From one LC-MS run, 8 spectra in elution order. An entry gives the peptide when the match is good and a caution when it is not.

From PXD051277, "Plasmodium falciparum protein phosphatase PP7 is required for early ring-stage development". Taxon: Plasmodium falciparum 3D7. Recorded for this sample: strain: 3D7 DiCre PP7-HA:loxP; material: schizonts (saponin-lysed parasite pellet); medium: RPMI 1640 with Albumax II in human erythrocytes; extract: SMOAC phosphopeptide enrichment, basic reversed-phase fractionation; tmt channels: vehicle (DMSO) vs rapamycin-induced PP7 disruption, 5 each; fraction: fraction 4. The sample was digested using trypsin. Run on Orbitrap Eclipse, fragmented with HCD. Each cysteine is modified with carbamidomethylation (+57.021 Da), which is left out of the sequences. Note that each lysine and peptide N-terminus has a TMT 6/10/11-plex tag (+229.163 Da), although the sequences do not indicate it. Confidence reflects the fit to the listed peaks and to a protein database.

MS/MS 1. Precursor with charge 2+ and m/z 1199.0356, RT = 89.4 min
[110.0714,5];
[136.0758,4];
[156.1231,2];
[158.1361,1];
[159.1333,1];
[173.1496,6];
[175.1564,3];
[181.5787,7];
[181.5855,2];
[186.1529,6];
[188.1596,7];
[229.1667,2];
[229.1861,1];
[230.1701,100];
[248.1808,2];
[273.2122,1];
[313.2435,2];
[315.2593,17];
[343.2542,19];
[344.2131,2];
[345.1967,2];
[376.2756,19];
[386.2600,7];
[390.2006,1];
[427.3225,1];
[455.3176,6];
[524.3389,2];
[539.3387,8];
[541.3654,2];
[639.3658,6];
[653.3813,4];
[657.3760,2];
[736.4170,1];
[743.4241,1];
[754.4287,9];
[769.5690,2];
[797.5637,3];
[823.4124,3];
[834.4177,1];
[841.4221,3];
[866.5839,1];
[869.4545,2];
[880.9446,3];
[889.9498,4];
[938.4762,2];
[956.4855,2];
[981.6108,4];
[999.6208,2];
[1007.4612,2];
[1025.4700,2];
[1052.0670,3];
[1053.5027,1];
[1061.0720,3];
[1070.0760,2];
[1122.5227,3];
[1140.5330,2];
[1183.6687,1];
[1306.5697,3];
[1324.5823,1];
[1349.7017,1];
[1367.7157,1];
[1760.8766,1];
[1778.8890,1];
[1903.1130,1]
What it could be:
1. LPKS(ph)DS(ph)DS(ph)DTNYK	95%
Modified residues: phosphorylation on S4, phosphorylation on S6 and phosphorylation on S8
Molecular formula: C85[13C]12H159N19[15N]3O41P3
Calculated mass: 2396.0560 Da
Fragment ions:
[110.0714,5] unassigned;
[136.0758,4] Y immonium;
[156.1231,2] unassigned;
[158.1361,1] unassigned;
[159.1333,1] unassigned;
[173.1496,6] unassigned;
[175.1564,3] unassigned;
[181.5787,7] unassigned;
[181.5855,2] unassigned;
[186.1529,6] unassigned;
[188.1596,7] unassigned;
[229.1667,2] unassigned;
[229.1861,1] unassigned;
[230.1701,100] tag ion;
[248.1808,2] unassigned;
[273.2122,1] unassigned;
[313.2435,2] unassigned;
[315.2593,17] a(1);
[343.2542,19] b(1);
[344.2131,2] unassigned;
[345.1967,2] unassigned;
[376.2756,19] y(1);
[386.2600,7] unassigned;
[390.2006,1] unassigned;
[427.3225,1] unassigned;
[455.3176,6] unassigned;
[524.3389,2] unassigned;
[539.3387,8] y(2);
[541.3654,2] unassigned;
[639.3658,6] unassigned;
[653.3813,4] y(3);
[657.3760,2] unassigned;
[736.4170,1] y(4)-H2O;
[743.4241,1] unassigned;
[754.4287,9] y(4);
[769.5690,2] a(3);
[797.5637,3] b(3);
[823.4124,3] unassigned;
[834.4177,1] unassigned;
[841.4221,3] unassigned;
[866.5839,1] b(4)-H3PO4;
[869.4545,2] y(5);
[880.9446,3] unassigned;
[889.9498,4] unassigned;
[938.4762,2] y(6)-H3PO4;
[956.4855,2] unassigned;
[981.6108,4] b(5)-H3PO4;
[999.6208,2] unassigned;
[1007.4612,2] unassigned;
[1025.4700,2] unassigned;
[1052.0670,3] unassigned;
[1053.5027,1] y(7)-H3PO4;
[1061.0720,3] unassigned;
[1070.0760,2] unassigned;
[1122.5227,3] unassigned;
[1140.5330,2] unassigned;
[1183.6687,1] unassigned;
[1306.5697,3] unassigned;
[1324.5823,1] unassigned;
[1349.7017,1] unassigned;
[1367.7157,1] unassigned;
[1760.8766,1] unassigned;
[1778.8890,1] unassigned;
[1903.1130,1] unassigned

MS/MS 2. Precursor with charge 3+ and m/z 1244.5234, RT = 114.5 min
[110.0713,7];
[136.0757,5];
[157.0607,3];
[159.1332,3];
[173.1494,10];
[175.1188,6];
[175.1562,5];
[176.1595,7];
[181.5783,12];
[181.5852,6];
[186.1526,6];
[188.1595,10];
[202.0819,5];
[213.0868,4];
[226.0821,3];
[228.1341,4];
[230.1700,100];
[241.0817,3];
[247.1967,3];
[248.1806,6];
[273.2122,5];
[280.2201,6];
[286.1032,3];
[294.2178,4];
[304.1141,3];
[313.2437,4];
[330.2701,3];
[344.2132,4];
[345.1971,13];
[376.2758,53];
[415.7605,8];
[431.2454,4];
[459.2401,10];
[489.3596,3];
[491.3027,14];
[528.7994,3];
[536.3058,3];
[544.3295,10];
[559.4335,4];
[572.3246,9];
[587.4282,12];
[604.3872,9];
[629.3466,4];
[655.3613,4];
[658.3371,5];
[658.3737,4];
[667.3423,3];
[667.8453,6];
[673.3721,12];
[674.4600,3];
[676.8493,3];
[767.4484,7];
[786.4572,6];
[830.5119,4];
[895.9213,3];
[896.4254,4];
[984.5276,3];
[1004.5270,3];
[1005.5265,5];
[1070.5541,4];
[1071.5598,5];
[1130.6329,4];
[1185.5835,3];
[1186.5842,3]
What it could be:
1. KSSS(ph)SS(ph)SYDEGSSNLS(ph)NMDSSEYLDK	10%
2. KSSS(ph)SS(ph)SY(ph)DEGSSNLSNMDSSEYLDK	10%
3. KSSS(ph)S(ph)SSYDEGSSNLS(ph)NMDSSEYLDK	10%
4. KSSS(ph)S(ph)SSY(ph)DEGSSNLSNMDSSEYLDK	10%
Fragment ions (best match):
[110.0713,7] unassigned;
[136.0757,5] Y immonium;
[157.0607,3] unassigned;
[159.1332,3] unassigned;
[173.1494,10] unassigned;
[175.1188,6] unassigned;
[175.1562,5] unassigned;
[176.1595,7] unassigned;
[181.5783,12] unassigned;
[181.5852,6] unassigned;
[186.1526,6] unassigned;
[188.1595,10] unassigned;
[202.0819,5] unassigned;
[213.0868,4] unassigned;
[226.0821,3] unassigned;
[228.1341,4] unassigned;
[230.1700,100] tag ion;
[241.0817,3] unassigned;
[247.1967,3] unassigned;
[248.1806,6] unassigned;
[273.2122,5] unassigned;
[280.2201,6] unassigned;
[286.1032,3] int SSE-H2O;
[294.2178,4] b(1)++;
[304.1141,3] int SSE;
[313.2437,4] unassigned;
[330.2701,3] unassigned;
[344.2132,4] unassigned;
[345.1971,13] unassigned;
[376.2758,53] y(1);
[415.7605,8] b(4)-H3PO4++;
[431.2454,4] unassigned;
[459.2401,10] unassigned;
[489.3596,3] unassigned;
[491.3027,14] y(2);
[528.7994,3] unassigned;
[536.3058,3] unassigned;
[544.3295,10] unassigned;
[559.4335,4] a(1);
[572.3246,9] unassigned;
[587.4282,12] b(1);
[604.3872,9] y(3);
[629.3466,4] unassigned;
[655.3613,4] unassigned;
[658.3371,5] unassigned;
[658.3737,4] unassigned;
[667.3423,3] unassigned;
[667.8453,6] unassigned;
[673.3721,12] unassigned;
[674.4600,3] b(2);
[676.8493,3] unassigned;
[767.4484,7] y(4);
[786.4572,6] unassigned;
[830.5119,4] b(4)-H3PO4;
[895.9213,3] unassigned;
[896.4254,4] unassigned;
[984.5276,3] unassigned;
[1004.5270,3] unassigned;
[1005.5265,5] unassigned;
[1070.5541,4] y(7);
[1071.5598,5] unassigned;
[1130.6329,4] unassigned;
[1185.5835,3] y(8);
[1186.5842,3] y(8) 13C

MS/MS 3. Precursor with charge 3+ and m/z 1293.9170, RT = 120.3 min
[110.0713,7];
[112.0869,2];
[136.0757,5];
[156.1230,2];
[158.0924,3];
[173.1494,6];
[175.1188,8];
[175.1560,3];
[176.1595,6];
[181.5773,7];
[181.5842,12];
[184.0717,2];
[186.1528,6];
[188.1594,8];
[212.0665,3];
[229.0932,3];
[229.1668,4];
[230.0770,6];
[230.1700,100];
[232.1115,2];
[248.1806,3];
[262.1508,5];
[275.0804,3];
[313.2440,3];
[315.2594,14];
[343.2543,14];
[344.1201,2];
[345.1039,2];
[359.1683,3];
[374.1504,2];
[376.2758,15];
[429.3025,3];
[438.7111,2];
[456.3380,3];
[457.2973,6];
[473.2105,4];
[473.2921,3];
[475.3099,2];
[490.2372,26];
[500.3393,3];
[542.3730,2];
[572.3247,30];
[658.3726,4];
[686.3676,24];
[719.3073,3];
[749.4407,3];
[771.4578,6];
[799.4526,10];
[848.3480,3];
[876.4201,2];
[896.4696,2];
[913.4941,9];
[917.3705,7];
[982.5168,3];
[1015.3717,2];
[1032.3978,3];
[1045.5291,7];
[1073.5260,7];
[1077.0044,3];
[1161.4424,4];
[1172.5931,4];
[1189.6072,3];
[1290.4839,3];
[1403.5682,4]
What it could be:
1. LNDNINCVINDDYIKDIEEDS(ph)ENDNNSR with an M+1 precursor	95%
Modified residues: phosphorylation on S21
Molecular formula: C150[13C]8H251N42[15N]2O65PS
Calculated mass: 3877.7355 Da
Fragment ions:
[110.0713,7] unassigned;
[112.0869,2] R-NH3 immonium;
[136.0757,5] Y immonium;
[156.1230,2] unassigned;
[158.0924,3] y(1)-NH3;
[173.1494,6] unassigned;
[175.1188,8] y(1);
[175.1560,3] unassigned;
[176.1595,6] unassigned;
[181.5773,7] unassigned;
[181.5842,12] unassigned;
[184.0717,2] unassigned;
[186.1528,6] unassigned;
[188.1594,8] unassigned;
[212.0665,3] unassigned;
[229.0932,3] int NN;
[229.1668,4] unassigned;
[230.0770,6] int ND;
[230.1700,100] tag ion;
[232.1115,2] unassigned;
[248.1806,3] unassigned;
[262.1508,5] y(2);
[275.0804,3] int NC;
[313.2440,3] unassigned;
[315.2594,14] a(1);
[343.2543,14] b(1);
[344.1201,2] int NDN;
[345.1039,2] int NDD;
[359.1683,3] y(3)-NH3;
[374.1504,2] int NCV;
[376.2758,15] unassigned;
[429.3025,3] a(2);
[438.7111,2] unassigned;
[456.3380,3] unassigned;
[457.2973,6] b(2);
[473.2105,4] y(4)-NH3;
[473.2921,3] int KD;
[475.3099,2] unassigned;
[490.2372,26] y(4);
[500.3393,3] unassigned;
[542.3730,2] unassigned;
[572.3247,30] b(3);
[658.3726,4] a(4);
[686.3676,24] b(4);
[719.3073,3] y(6);
[749.4407,3] int DYIK;
[771.4578,6] a(5);
[799.4526,10] b(5);
[848.3480,3] y(7);
[876.4201,2] unassigned;
[896.4696,2] b(6)-NH3;
[913.4941,9] b(6);
[917.3705,7] y(8)-H3PO4;
[982.5168,3] unassigned;
[1015.3717,2] unassigned;
[1032.3978,3] y(9)-H3PO4;
[1045.5291,7] a(7);
[1073.5260,7] b(7);
[1077.0044,3] unassigned;
[1161.4424,4] y(10)-H3PO4;
[1172.5931,4] b(8);
[1189.6072,3] b(16)++;
[1290.4839,3] y(11)-H3PO4;
[1403.5682,4] y(12)-H3PO4

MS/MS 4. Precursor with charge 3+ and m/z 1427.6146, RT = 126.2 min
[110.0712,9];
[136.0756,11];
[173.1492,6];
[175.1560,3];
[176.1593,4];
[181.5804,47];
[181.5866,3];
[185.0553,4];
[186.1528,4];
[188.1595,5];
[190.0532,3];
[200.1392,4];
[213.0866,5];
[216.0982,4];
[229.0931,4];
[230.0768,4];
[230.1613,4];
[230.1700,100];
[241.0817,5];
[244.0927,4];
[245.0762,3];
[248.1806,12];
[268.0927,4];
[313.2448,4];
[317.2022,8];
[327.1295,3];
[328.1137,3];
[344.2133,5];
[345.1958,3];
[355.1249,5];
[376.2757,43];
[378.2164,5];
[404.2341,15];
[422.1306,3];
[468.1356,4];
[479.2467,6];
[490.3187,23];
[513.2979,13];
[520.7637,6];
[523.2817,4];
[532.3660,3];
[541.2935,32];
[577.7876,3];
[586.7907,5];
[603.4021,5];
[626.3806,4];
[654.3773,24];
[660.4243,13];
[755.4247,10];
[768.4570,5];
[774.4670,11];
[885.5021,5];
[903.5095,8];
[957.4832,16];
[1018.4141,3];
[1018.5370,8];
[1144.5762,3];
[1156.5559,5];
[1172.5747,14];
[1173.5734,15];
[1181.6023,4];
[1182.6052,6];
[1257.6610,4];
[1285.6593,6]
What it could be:
1. SSHLTSDTNILS(ph)DAS(ph)DS(ph)TINDVNNEYDENGINK	30%
2. SSHLTSDTNILS(ph)DASDS(ph)T(ph)INDVNNEYDENGINK	20%
3. SSHLTSDTNILS(ph)DAS(ph)DST(ph)INDVNNEYDENGINK	20%
4. SSHLTSDTNILSDAS(ph)DS(ph)T(ph)INDVNNEYDENGINK	15%
Fragment ions (best match):
[110.0712,9] H immonium;
[136.0756,11] Y immonium;
[173.1492,6] unassigned;
[175.1560,3] unassigned;
[176.1593,4] unassigned;
[181.5804,47] unassigned;
[181.5866,3] unassigned;
[185.0553,4] unassigned;
[186.1528,4] unassigned;
[188.1595,5] unassigned;
[190.0532,3] unassigned;
[200.1392,4] unassigned;
[213.0866,5] unassigned;
[216.0982,4] int TN;
[229.0931,4] int NN;
[230.0768,4] int ND;
[230.1613,4] unassigned;
[230.1700,100] tag ion;
[241.0817,5] unassigned;
[244.0927,4] int NE;
[245.0762,3] int DE;
[248.1806,12] unassigned;
[268.0927,4] unassigned;
[313.2448,4] unassigned;
[317.2022,8] b(1);
[327.1295,3] unassigned;
[328.1137,3] unassigned;
[344.2133,5] unassigned;
[345.1958,3] unassigned;
[355.1249,5] unassigned;
[376.2757,43] y(1);
[378.2164,5] b(5)++;
[404.2341,15] b(2);
[422.1306,3] unassigned;
[468.1356,4] unassigned;
[479.2467,6] b(7)++;
[490.3187,23] y(2);
[513.2979,13] a(3);
[520.7637,6] b(8)-H2O++;
[523.2817,4] b(3)-H2O;
[532.3660,3] unassigned;
[541.2935,32] b(3);
[577.7876,3] b(9)-H2O++;
[586.7907,5] b(9)++;
[603.4021,5] y(3);
[626.3806,4] a(4);
[654.3773,24] b(4);
[660.4243,13] y(4);
[755.4247,10] b(5);
[768.4570,5] unassigned;
[774.4670,11] y(5);
[885.5021,5] y(6)-H2O;
[903.5095,8] y(6);
[957.4832,16] b(7);
[1018.4141,3] unassigned;
[1018.5370,8] y(7);
[1144.5762,3] a(9);
[1156.5559,5] unassigned;
[1172.5747,14] b(9);
[1173.5734,15] b(9) 13C;
[1181.6023,4] y(8);
[1182.6052,6] unassigned;
[1257.6610,4] a(10);
[1285.6593,6] b(10)

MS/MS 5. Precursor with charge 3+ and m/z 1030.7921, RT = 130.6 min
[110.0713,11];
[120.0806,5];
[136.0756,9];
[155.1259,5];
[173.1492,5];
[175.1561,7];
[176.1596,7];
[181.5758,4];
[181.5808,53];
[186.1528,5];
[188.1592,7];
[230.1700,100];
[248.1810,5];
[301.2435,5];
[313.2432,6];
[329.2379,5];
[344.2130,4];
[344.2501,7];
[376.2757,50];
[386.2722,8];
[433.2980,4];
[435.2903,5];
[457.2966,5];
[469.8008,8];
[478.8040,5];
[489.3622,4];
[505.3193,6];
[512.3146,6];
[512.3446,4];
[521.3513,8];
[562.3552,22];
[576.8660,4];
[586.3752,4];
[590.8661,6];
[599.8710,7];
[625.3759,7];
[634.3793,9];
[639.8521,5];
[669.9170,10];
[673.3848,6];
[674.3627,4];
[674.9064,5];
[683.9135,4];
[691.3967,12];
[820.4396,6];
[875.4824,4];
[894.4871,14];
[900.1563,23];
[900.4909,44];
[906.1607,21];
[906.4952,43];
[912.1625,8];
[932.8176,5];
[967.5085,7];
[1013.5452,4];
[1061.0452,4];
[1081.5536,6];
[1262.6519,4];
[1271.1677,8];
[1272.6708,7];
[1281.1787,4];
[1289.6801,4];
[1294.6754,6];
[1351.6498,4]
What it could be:
1. RGS(ph)KS(ph)IES(ph)VAS(ph)ENFEEWK	90%
Modified residues: phosphorylation on S3, phosphorylation on S5, phosphorylation on S8 and phosphorylation on S11
Molecular formula: C114[13C]12H203N28[15N]3O50P4
Calculated mass: 3089.3559 Da
Fragment ions:
[110.0713,11] unassigned;
[120.0806,5] F immonium;
[136.0756,9] unassigned;
[155.1259,5] unassigned;
[173.1492,5] unassigned;
[175.1561,7] unassigned;
[176.1596,7] unassigned;
[181.5758,4] unassigned;
[181.5808,53] unassigned;
[186.1528,5] unassigned;
[188.1592,7] unassigned;
[230.1700,100] tag ion;
[248.1810,5] unassigned;
[301.2435,5] unassigned;
[313.2432,6] unassigned;
[329.2379,5] unassigned;
[344.2130,4] unassigned;
[344.2501,7] unassigned;
[376.2757,50] y(1);
[386.2722,8] b(1);
[433.2980,4] unassigned;
[435.2903,5] b(4)-H3PO4++;
[457.2966,5] unassigned;
[469.8008,8] unassigned;
[478.8040,5] unassigned;
[489.3622,4] unassigned;
[505.3193,6] unassigned;
[512.3146,6] b(3)-H3PO4;
[512.3446,4] unassigned;
[521.3513,8] unassigned;
[562.3552,22] y(2);
[576.8660,4] unassigned;
[586.3752,4] unassigned;
[590.8661,6] unassigned;
[599.8710,7] unassigned;
[625.3759,7] unassigned;
[634.3793,9] unassigned;
[639.8521,5] b(7)-H3PO4++;
[669.9170,10] unassigned;
[673.3848,6] y(3)-H2O;
[674.3627,4] unassigned;
[674.9064,5] unassigned;
[683.9135,4] unassigned;
[691.3967,12] y(3);
[820.4396,6] y(4);
[875.4824,4] unassigned;
[894.4871,14] unassigned;
[900.1563,23] unassigned;
[900.4909,44] unassigned;
[906.1607,21] unassigned;
[906.4952,43] unassigned;
[912.1625,8] unassigned;
[932.8176,5] unassigned;
[967.5085,7] y(5);
[1013.5452,4] unassigned;
[1061.0452,4] unassigned;
[1081.5536,6] y(6);
[1262.6519,4] unassigned;
[1271.1677,8] unassigned;
[1272.6708,7] unassigned;
[1281.1787,4] unassigned;
[1289.6801,4] unassigned;
[1294.6754,6] unassigned;
[1351.6498,4] unassigned

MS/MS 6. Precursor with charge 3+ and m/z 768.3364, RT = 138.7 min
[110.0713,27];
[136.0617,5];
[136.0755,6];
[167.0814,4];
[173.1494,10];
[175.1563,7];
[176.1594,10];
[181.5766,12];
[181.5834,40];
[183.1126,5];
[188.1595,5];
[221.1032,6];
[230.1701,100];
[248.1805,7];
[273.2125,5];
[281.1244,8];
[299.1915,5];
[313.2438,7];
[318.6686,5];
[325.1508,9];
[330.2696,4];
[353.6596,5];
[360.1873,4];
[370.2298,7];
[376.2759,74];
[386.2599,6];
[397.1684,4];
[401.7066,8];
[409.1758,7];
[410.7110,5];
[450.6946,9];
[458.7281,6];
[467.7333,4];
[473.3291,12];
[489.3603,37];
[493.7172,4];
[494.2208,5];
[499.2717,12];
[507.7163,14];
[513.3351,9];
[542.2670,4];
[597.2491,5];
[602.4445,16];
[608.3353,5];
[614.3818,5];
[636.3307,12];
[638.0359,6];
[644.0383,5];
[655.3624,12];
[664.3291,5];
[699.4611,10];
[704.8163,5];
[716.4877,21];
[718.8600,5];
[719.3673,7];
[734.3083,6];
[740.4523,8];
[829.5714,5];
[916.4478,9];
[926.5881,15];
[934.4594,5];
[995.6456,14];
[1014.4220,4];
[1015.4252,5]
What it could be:
1. S(ph)AEHT(ph)T(ph)NPS(ph)INLLK	98%
Modified residues: phosphorylation on S1, phosphorylation on T5, phosphorylation on T6 and phosphorylation on S9
Molecular formula: C81[13C]8H153N21[15N]2O39P4
Calculated mass: 2301.9856 Da
Fragment ions:
[110.0713,27] H immonium;
[136.0617,5] unassigned;
[136.0755,6] unassigned;
[167.0814,4] unassigned;
[173.1494,10] unassigned;
[175.1563,7] unassigned;
[176.1594,10] unassigned;
[181.5766,12] unassigned;
[181.5834,40] unassigned;
[183.1126,5] unassigned;
[188.1595,5] unassigned;
[221.1032,6] unassigned;
[230.1701,100] tag ion;
[248.1805,7] unassigned;
[273.2125,5] unassigned;
[281.1244,8] unassigned;
[299.1915,5] unassigned;
[313.2438,7] unassigned;
[318.6686,5] b(4)-H3PO4++;
[325.1508,9] unassigned;
[330.2696,4] unassigned;
[353.6596,5] unassigned;
[360.1873,4] unassigned;
[370.2298,7] b(2)-H3PO4;
[376.2759,74] y(1);
[386.2599,6] unassigned;
[397.1684,4] b(1);
[401.7066,8] unassigned;
[409.1758,7] b(5)-H3PO4++;
[410.7110,5] unassigned;
[450.6946,9] unassigned;
[458.7281,6] unassigned;
[467.7333,4] unassigned;
[473.3291,12] unassigned;
[489.3603,37] y(2);
[493.7172,4] unassigned;
[494.2208,5] unassigned;
[499.2717,12] b(3)-H3PO4;
[507.7163,14] unassigned;
[513.3351,9] unassigned;
[542.2670,4] unassigned;
[597.2491,5] b(3);
[602.4445,16] y(3);
[608.3353,5] unassigned;
[614.3818,5] unassigned;
[636.3307,12] b(4)-H3PO4;
[638.0359,6] unassigned;
[644.0383,5] unassigned;
[655.3624,12] unassigned;
[664.3291,5] unassigned;
[699.4611,10] y(4)-NH3;
[704.8163,5] unassigned;
[716.4877,21] y(4);
[718.8600,5] unassigned;
[719.3673,7] unassigned;
[734.3083,6] b(4);
[740.4523,8] unassigned;
[829.5714,5] y(5);
[916.4478,9] unassigned;
[926.5881,15] unassigned;
[934.4594,5] unassigned;
[995.6456,14] y(7)-H3PO4;
[1014.4220,4] unassigned;
[1015.4252,5] unassigned

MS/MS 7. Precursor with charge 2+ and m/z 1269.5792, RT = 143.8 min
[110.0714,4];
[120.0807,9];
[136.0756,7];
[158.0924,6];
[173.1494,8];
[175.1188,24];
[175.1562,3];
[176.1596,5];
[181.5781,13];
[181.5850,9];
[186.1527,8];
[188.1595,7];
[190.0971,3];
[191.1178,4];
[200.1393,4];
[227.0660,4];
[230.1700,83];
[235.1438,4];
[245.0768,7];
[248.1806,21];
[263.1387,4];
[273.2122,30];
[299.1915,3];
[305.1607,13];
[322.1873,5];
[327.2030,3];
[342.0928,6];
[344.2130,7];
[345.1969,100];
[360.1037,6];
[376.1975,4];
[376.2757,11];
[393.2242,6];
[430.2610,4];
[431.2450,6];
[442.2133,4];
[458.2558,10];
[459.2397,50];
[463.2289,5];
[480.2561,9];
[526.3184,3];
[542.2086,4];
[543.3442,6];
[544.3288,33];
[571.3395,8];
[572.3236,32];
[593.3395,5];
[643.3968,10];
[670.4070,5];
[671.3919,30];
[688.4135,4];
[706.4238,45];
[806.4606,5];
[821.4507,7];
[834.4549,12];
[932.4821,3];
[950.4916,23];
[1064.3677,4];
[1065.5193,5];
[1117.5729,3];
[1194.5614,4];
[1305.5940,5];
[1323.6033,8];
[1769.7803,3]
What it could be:
1. N(deam)NIVY(ph)VSDEEDEDLISAFR	55%
2. NN(deam)IVY(ph)VSDEEDEDLISAFR	35%
Fragment ions (best match):
[110.0714,4] unassigned;
[120.0807,9] F immonium;
[136.0756,7] Y immonium;
[158.0924,6] y(1)-NH3;
[173.1494,8] unassigned;
[175.1188,24] y(1);
[175.1562,3] unassigned;
[176.1596,5] unassigned;
[181.5781,13] unassigned;
[181.5850,9] unassigned;
[186.1527,8] unassigned;
[188.1595,7] unassigned;
[190.0971,3] unassigned;
[191.1178,4] unassigned;
[200.1393,4] unassigned;
[227.0660,4] int DE-H2O;
[230.1700,83] tag ion;
[235.1438,4] unassigned;
[245.0768,7] int DE;
[248.1806,21] unassigned;
[263.1387,4] unassigned;
[273.2122,30] unassigned;
[299.1915,3] unassigned;
[305.1607,13] y(2)-NH3;
[322.1873,5] y(2);
[327.2030,3] int NIV;
[342.0928,6] int DED-H2O;
[344.2130,7] unassigned;
[345.1969,100] b(1);
[360.1037,6] int DED;
[376.1975,4] y(3)-NH3;
[376.2757,11] unassigned;
[393.2242,6] y(3);
[430.2610,4] unassigned;
[431.2450,6] a(2);
[442.2133,4] b(2)-NH3;
[458.2558,10] unassigned;
[459.2397,50] b(2);
[463.2289,5] y(4)-NH3;
[480.2561,9] y(4);
[526.3184,3] unassigned;
[542.2086,4] unassigned;
[543.3442,6] unassigned;
[544.3288,33] a(3);
[571.3395,8] unassigned;
[572.3236,32] b(3);
[593.3395,5] y(5);
[643.3968,10] a(4);
[670.4070,5] unassigned;
[671.3919,30] b(4);
[688.4135,4] y(6)-H2O;
[706.4238,45] y(6);
[806.4606,5] unassigned;
[821.4507,7] y(7);
[834.4549,12] unassigned;
[932.4821,3] y(8)-H2O;
[950.4916,23] y(8);
[1064.3677,4] unassigned;
[1065.5193,5] y(9);
[1117.5729,3] unassigned;
[1194.5614,4] y(10);
[1305.5940,5] y(11)-H2O;
[1323.6033,8] y(11);
[1769.7803,3] unassigned

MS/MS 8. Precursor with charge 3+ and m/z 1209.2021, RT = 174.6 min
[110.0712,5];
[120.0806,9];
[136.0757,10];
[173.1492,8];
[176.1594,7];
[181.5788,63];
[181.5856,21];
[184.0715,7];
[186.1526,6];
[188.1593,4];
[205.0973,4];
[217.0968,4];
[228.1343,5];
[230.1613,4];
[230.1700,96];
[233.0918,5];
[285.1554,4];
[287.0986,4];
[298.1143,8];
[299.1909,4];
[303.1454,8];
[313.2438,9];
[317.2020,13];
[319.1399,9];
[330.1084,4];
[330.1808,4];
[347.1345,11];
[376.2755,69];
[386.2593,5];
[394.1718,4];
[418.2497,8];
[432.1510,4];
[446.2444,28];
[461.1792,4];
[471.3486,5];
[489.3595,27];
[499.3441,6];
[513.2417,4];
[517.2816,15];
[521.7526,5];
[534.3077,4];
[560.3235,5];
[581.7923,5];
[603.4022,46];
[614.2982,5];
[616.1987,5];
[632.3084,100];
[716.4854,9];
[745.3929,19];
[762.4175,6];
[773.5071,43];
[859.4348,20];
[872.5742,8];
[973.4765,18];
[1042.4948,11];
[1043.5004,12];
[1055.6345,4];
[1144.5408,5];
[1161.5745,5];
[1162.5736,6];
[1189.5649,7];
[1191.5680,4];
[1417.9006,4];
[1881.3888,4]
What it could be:
1. SEADLNNS(ph)FLNS(ph)YNGDLDNS(ph)NVGINLK	60%
2. SEADLNNS(ph)FLNSY(ph)NGDLDNS(ph)NVGINLK	30%
Fragment ions (best match):
[110.0712,5] unassigned;
[120.0806,9] F immonium;
[136.0757,10] Y immonium;
[173.1492,8] unassigned;
[176.1594,7] unassigned;
[181.5788,63] unassigned;
[181.5856,21] unassigned;
[184.0715,7] unassigned;
[186.1526,6] unassigned;
[188.1593,4] unassigned;
[205.0973,4] unassigned;
[217.0968,4] unassigned;
[228.1343,5] int LN;
[230.1613,4] unassigned;
[230.1700,96] tag ion;
[233.0918,5] unassigned;
[285.1554,4] int GIN;
[287.0986,4] int NGD;
[298.1143,8] unassigned;
[299.1909,4] unassigned;
[303.1454,8] unassigned;
[313.2438,9] unassigned;
[317.2020,13] b(1);
[319.1399,9] unassigned;
[330.1084,4] unassigned;
[330.1808,4] unassigned;
[347.1345,11] unassigned;
[376.2755,69] y(1);
[386.2593,5] unassigned;
[394.1718,4] unassigned;
[418.2497,8] a(2);
[432.1510,4] unassigned;
[446.2444,28] b(2);
[461.1792,4] unassigned;
[471.3486,5] y(2)-H2O;
[489.3595,27] y(2);
[499.3441,6] unassigned;
[513.2417,4] unassigned;
[517.2816,15] b(3);
[521.7526,5] unassigned;
[534.3077,4] unassigned;
[560.3235,5] unassigned;
[581.7923,5] unassigned;
[603.4022,46] y(3);
[614.2982,5] b(4)-H2O;
[616.1987,5] unassigned;
[632.3084,100] b(4);
[716.4854,9] y(4);
[745.3929,19] b(5);
[762.4175,6] unassigned;
[773.5071,43] y(5);
[859.4348,20] b(6);
[872.5742,8] y(6);
[973.4765,18] b(7);
[1042.4948,11] b(8)-H3PO4;
[1043.5004,12] b(8)-H3PO4 13C;
[1055.6345,4] y(8)-H3PO4;
[1144.5408,5] unassigned;
[1161.5745,5] unassigned;
[1162.5736,6] unassigned;
[1189.5649,7] b(9)-H3PO4;
[1191.5680,4] unassigned;
[1417.9006,4] unassigned;
[1881.3888,4] unassigned